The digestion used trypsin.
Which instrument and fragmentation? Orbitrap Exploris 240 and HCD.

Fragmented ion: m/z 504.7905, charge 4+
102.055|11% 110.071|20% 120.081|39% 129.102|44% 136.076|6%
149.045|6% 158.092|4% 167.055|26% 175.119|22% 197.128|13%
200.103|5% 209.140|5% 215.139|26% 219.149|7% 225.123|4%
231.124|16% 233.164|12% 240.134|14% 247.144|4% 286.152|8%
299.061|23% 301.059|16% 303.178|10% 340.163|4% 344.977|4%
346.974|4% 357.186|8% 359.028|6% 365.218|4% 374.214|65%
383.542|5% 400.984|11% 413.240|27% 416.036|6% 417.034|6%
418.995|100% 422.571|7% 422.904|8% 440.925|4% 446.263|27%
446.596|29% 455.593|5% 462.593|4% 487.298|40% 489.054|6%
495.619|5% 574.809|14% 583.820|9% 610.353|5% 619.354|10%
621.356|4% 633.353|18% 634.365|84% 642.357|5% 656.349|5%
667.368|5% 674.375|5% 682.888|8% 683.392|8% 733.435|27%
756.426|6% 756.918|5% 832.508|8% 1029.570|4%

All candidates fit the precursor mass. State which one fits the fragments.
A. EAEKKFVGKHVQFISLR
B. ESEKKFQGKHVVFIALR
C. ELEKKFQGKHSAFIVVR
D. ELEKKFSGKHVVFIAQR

(D)

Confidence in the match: 99%
Annotated peaks: a1 (102.055); immonium H (110.071); immonium F (120.081); y1-NH3 (158.092); y1 (175.119); internal AQ (200.103); a2 (215.139); internal VF-CO (219.149); b2-H2O (225.123); internal VF (247.144); y2-NH3 (286.152); y2 (303.178); y3-NH3 (357.186); y3 (374.214); y4 (487.298); b10-H2O++ (583.820); b5-H2O (610.353); y11++ (621.356); b11-H2O++ (633.353); y5 (634.365); b11++ (642.357); b12-H2O++ (682.888); b12-H2O++ isotope (683.392); y6 (733.435); b13-H2O++ (756.426); b13-NH3++ (756.918); y7 (832.508); b9-H2O (1029.570)